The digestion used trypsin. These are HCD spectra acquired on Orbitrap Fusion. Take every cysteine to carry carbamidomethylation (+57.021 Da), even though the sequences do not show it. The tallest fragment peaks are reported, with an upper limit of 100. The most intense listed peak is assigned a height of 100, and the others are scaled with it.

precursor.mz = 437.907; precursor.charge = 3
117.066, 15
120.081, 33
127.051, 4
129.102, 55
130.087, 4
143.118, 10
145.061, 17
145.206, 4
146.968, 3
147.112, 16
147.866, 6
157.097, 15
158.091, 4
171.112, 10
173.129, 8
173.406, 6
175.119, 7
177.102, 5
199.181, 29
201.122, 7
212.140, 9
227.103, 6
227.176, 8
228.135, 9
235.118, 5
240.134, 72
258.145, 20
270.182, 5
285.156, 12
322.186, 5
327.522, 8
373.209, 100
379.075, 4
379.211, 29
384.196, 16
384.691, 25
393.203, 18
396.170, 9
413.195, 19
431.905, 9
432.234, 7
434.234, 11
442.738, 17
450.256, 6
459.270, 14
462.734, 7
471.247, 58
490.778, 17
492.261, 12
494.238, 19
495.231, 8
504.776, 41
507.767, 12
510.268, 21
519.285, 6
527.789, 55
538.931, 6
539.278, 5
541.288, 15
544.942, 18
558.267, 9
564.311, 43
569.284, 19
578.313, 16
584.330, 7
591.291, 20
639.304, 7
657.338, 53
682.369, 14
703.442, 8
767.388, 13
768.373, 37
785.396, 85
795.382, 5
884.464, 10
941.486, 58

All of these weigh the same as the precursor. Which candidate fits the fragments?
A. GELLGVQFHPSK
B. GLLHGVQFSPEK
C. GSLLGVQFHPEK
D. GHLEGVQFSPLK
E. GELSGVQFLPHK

Candidate C. The b and y ions that match come to 1 for A, 3 for B, 14 for C, 2 for D and 1 for E.

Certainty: 99%
Peak annotations:
373.209 y(3)
785.396 y(6)
240.134 b(3)-H2O
941.486 y(8)
471.247 y(8)++
527.789 y(9)++
129.102 y(1)-H2O
657.338 y(5)
768.373 y(6)-NH3
120.081 imm. F
199.181 int. LL-CO
384.691 y(6)-NH3++
510.268 y(4)
258.145 b(3)
413.195 int. QFH
393.203 y(6)++
442.738 y(7)++
145.061 b(2)
384.196 y(6)-H2O++
147.112 y(1)
157.097 int. GV
117.066 a(2)
767.388 y(6)-H2O
492.261 y(4)-H2O
285.156 int. GVQ
171.112 int. LG
884.464 y(7)
143.118 int. LG-CO
228.135 int. VQ
431.905 parent-H2O+++
173.129 int. SL-CO
227.176 int. LL
462.734 y(8)-NH3++
584.330 y(10)++
201.122 int. SL
432.234 parent-NH3+++
227.103 int. PE
270.182 int. LGV
235.118 int. HP
130.087 y(1)-NH3
127.051 b(2)-H2O